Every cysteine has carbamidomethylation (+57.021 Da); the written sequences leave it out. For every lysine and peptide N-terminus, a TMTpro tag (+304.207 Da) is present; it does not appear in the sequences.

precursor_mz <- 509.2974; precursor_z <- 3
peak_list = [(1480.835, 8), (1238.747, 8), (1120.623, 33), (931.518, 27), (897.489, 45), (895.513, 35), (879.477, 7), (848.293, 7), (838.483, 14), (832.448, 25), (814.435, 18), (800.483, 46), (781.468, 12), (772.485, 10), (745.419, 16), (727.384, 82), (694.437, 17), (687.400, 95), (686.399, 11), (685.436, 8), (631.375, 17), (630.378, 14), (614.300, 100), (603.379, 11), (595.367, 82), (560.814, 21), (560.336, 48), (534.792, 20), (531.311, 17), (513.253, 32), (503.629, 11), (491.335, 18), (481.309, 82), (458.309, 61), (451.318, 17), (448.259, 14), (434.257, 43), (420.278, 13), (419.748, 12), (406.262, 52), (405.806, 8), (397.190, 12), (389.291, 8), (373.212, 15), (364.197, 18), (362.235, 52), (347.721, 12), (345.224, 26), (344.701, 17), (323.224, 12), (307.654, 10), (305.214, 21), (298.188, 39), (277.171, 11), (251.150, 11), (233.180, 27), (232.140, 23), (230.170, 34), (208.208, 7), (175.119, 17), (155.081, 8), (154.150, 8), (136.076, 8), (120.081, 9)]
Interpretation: TPGAGGSVHLLGR (prob. 99%)
PTMs: only the fixed ones | Elemental formula: C60[13C]7H113N19[15N]2O19 | Monoisotopic mass: 1524.8697 Da | Intensity explained: 43% | Bonds covered: 11 of 12 | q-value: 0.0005 | Species: Mus musculus | Observed mass: 1524.870 Da | Stretches of unproven order: P2-G3
Fragment annotation:
y1 175.119
y2 232.140
y3 345.224
y4 458.309
y5 595.367
y5++ 298.188
y6 694.437
y6++ 347.721
y7 781.468
y8 838.483
y8++ 419.748
y9 895.513
y9++ 448.259
y12 1120.623
y12++ 560.814
b1 406.262
b3 560.336
b4 631.375
b6 745.419
b7 832.448
b8 931.518
b9++ 534.792
b7-H2O 814.435
a4 603.379
internal-PG 155.081
internal-HL 251.150
whole tag 305.214

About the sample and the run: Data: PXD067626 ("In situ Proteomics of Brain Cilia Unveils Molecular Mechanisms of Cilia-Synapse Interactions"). Organism(s): Mus musculus. The sample: extract: streptavidin-enriched biotinylated proteins; fraction: fraction 9. Digestion: trypsin. The technique used to fragment the peptides was HCD.